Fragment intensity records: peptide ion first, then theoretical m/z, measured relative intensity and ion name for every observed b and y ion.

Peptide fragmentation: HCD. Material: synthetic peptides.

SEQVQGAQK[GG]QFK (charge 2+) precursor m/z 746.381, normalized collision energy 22
147.113 / 80 = y1
217.082 / 70 = b2
294.181 / 130 = y2
345.140 / 539 = b3
422.240 / 120 = y3
444.209 / 430 = b4
524.780 / 40 = y8^2
572.267 / 260 = b5
574.315 / 60 = y9^2
638.344 / 350 = y10^2
664.378 / 120 = y4
673.328 / 40 = b11^2
700.326 / 110 = b7
702.865 / 30 = y11^2
792.436 / 230 = y5
828.385 / 80 = b8
863.473 / 130 = y6
920.495 / 999 = y7
1048.553 / 719 = y8
1070.522 / 100 = b9
1147.622 / 320 = y9
1198.581 / 100 = b10
1275.680 / 30 = y10
1345.650 / 90 = b11

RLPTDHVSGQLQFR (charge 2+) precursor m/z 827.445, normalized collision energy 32
175.119 / 170 = y1
270.192 / 80 = b2
322.187 / 20 = y2
468.293 / 20 = b4
482.254 / 20 = b9^2
536.288 / 20 = y9^2
546.283 / 130 = b10^2
563.330 / 10 = y4
583.320 / 999 = b5
602.825 / 60 = b11^2
666.855 / 100 = b12^2
692.852 / 110 = y12^2
720.379 / 20 = b6
740.389 / 30 = b13^2
748.410 / 30 = y6
749.394 / 60 = y13^2
819.447 / 440 = b7
835.442 / 70 = y7
906.479 / 10 = b8
934.510 / 40 = y8
963.501 / 10 = b9
1071.569 / 829 = y9
1091.559 / 40 = b10
1204.643 / 30 = b11
1332.702 / 20 = b12
1384.697 / 120 = y12
1479.770 / 30 = b13
1497.781 / 70 = y13

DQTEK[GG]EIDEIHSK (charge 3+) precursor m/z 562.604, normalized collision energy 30
147.113 / 50 = y1
234.145 / 260 = y2
244.093 / 599 = b2
307.169 / 20 = y5^2
345.140 / 70 = b3
364.682 / 90 = y6^2
371.204 / 390 = y3
421.224 / 90 = y7^2
423.185 / 10 = b6^2
474.183 / 30 = b4
484.288 / 250 = y4
485.746 / 10 = y8^2
606.815 / 400 = y9^2
613.330 / 320 = y5
671.336 / 80 = y10^2
721.860 / 629 = y11^2
728.357 / 999 = y6
841.441 / 340 = y7
845.364 / 150 = b6
958.448 / 20 = b7
970.484 / 230 = y8
1212.622 / 50 = y9

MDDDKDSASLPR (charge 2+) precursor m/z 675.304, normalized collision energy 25
175.119 / 70 = y1
247.075 / 160 = b2
272.172 / 330 = y2
362.102 / 140 = b3
385.256 / 100 = y3
437.243 / 170 = y8^2
472.288 / 190 = y4
477.129 / 300 = b4
494.757 / 360 = y9^2
543.325 / 150 = y5
552.270 / 999 = y10^2
605.224 / 90 = b5
609.784 / 420 = y11^2
630.357 / 490 = y6
720.250 / 260 = b6
745.384 / 739 = y7
807.283 / 50 = b7
873.479 / 200 = y8
878.320 / 70 = b8
965.352 / 60 = b9
988.506 / 130 = y9
1078.436 / 130 = b10
1103.533 / 110 = y10
1218.560 / 60 = y11

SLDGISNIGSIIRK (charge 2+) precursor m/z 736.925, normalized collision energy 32
147.113 / 60 = y1
201.123 / 330 = b2
303.214 / 90 = y2
316.150 / 110 = b3
373.172 / 350 = b4
416.298 / 70 = y3
486.256 / 70 = b5
494.301 / 100 = y9^2
529.382 / 60 = y4
550.843 / 20 = y10^2
573.288 / 30 = b6
579.354 / 210 = y11^2
616.414 / 90 = y5
636.867 / 220 = y12^2
673.436 / 669 = y6
687.331 / 30 = b7
693.409 / 40 = y13^2
786.520 / 200 = y7
800.415 / 50 = b8
900.562 / 270 = y8
987.595 / 999 = y9
1100.679 / 70 = y10
1157.700 / 170 = y11
1272.727 / 240 = y12
1326.738 / 10 = b13

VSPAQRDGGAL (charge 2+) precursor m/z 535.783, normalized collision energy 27
132.102 / 20 = y1
187.108 / 70 = b2
442.733 / 999 = y9^2
470.236 / 10 = b10^2
486.249 / 100 = y10^2
588.310 / 20 = y6
716.369 / 50 = y7
787.406 / 50 = y8
884.458 / 170 = y9
971.490 / 20 = y10

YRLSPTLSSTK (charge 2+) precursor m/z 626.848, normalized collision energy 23
147.113 / 953 = y1
248.160 / 859 = y2
320.172 / 372 = b2
335.193 / 465 = y3
422.225 / 743 = y4
433.256 / 163 = b3
520.288 / 325 = b4
733.409 / 349 = y7
820.441 / 256 = y8
831.472 / 674 = b7
918.504 / 511 = b8
933.525 / 534 = y9
1005.536 / 790 = b9
1106.584 / 999 = b10

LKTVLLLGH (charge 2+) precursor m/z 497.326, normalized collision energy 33
156.077 / 999 = y1
213.098 / 420 = y2
242.186 / 280 = b2
326.182 / 240 = y3
343.234 / 70 = b3
439.266 / 170 = y4
440.784 / 170 = y8^2
552.350 / 210 = y5
651.419 / 130 = y6
752.466 / 480 = y7

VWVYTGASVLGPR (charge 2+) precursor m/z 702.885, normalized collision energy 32
175.119 / 100 = y1
272.172 / 40 = y2
286.155 / 999 = b2
329.193 / 90 = y3
385.223 / 210 = b3
442.277 / 40 = y4
541.346 / 30 = y5
628.378 / 100 = y6
699.415 / 80 = y7
756.436 / 380 = y8
857.484 / 430 = y9
1020.547 / 789 = y10
1119.616 / 589 = y11

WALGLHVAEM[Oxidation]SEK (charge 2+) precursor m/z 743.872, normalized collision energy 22
147.113 / 200 = y1
258.124 / 290 = b2
371.208 / 170 = b3
428.229 / 240 = b4
541.313 / 410 = b5
615.313 / 999 = y11^2
650.832 / 330 = y12^2
678.372 / 200 = b6
710.303 / 400 = y6
777.441 / 350 = b7
809.371 / 280 = y7
946.430 / 659 = y8
1059.514 / 220 = y9
1116.535 / 160 = y10
1229.620 / 210 = y11
1340.630 / 250 = b12

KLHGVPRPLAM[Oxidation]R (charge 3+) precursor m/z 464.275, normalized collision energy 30
175.119 / 121 = y1
242.186 / 121 = b2
379.245 / 91 = b3
394.748 / 91 = b7^2
428.745 / 91 = y7^2
443.275 / 968 = b8^2
478.279 / 61 = y8^2
506.790 / 666 = y9^2
535.335 / 61 = b5
575.319 / 999 = y10^2
603.328 / 61 = y5
631.861 / 514 = y11^2

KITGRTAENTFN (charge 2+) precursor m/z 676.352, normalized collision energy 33
133.061 / 231 = y1
242.186 / 256 = b2
280.129 / 231 = y2
343.234 / 77 = b3
381.177 / 51 = y3
429.246 / 103 = b8^2
486.267 / 461 = b9^2
536.791 / 999 = b10^2
556.357 / 51 = b5
610.325 / 384 = b11^2
657.404 / 51 = b6
728.441 / 154 = b7
857.484 / 384 = b8
971.527 / 436 = b9
1009.470 / 128 = y9
1072.575 / 333 = b10
1110.517 / 897 = y10
1219.643 / 51 = b11
1223.601 / 282 = y11

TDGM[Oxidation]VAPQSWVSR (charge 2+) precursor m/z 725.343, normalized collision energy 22
175.119 / 20 = y1
262.151 / 80 = y2
274.103 / 20 = b3
361.219 / 50 = y3
421.139 / 150 = b4
520.207 / 190 = b5
547.299 / 30 = y4
588.795 / 30 = y10^2
591.244 / 350 = b6
617.306 / 110 = y11^2
634.331 / 50 = y5
762.389 / 20 = y6
816.356 / 30 = b8
859.442 / 999 = y7
903.388 / 20 = b9
930.479 / 480 = y8
1029.548 / 150 = y9
1089.467 / 20 = b10
1188.535 / 30 = b11
1233.604 / 20 = y11

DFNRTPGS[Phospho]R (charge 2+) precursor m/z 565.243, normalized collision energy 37
175.119 / 759 = y1
263.103 / 639 = b2
377.146 / 100 = b3
533.247 / 839 = b4
634.294 / 999 = b5
731.347 / 160 = b6
788.369 / 170 = b7